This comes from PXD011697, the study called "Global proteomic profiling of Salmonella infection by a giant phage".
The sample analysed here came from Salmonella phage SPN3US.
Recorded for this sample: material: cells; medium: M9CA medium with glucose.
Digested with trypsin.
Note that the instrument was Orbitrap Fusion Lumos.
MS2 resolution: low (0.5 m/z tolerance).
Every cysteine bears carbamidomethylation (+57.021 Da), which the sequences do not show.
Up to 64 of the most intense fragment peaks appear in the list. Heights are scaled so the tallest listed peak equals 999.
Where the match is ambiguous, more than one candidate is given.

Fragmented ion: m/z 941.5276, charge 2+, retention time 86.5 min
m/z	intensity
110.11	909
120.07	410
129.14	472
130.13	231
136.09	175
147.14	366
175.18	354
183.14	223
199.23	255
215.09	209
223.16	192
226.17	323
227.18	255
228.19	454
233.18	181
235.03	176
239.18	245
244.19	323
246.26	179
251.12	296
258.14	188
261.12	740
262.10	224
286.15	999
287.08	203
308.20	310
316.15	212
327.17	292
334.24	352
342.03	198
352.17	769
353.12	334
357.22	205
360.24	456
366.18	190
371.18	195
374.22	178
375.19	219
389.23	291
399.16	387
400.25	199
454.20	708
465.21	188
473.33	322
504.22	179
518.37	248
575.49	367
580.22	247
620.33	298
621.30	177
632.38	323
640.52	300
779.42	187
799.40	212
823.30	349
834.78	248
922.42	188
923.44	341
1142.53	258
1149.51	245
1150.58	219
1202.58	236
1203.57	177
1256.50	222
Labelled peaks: 147.14 is y1, 261.12 is y2, 360.24 is y3, 473.33 is y4, 620.33 is y5, 215.09 is b2, 352.17 is b3, 465.21 is b4, 580.22 is b5, 823.30 is b7, 922.42 is b8, 518.37 is b9^2, 1149.51 is b10, 575.49 is b10^2, 129.14 is y1-H2O, 334.24 is b3-H2O, 110.11 is imm. H, 120.07 is imm. F, 1150.58 is b10 iso1
Peptide: ITHLDQDVLNIFLVNK (99%)
Modified residues: none
Elemental formula: C86H140N22O25
Calculated monoisotopic mass: 1881.0360 Da
Precursor mass error: +2.5 ppm
Explained intensity: 38%
Bond coverage: 13 of 15
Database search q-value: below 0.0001
Residues the ladder does not order: I1-T2, Q6-D7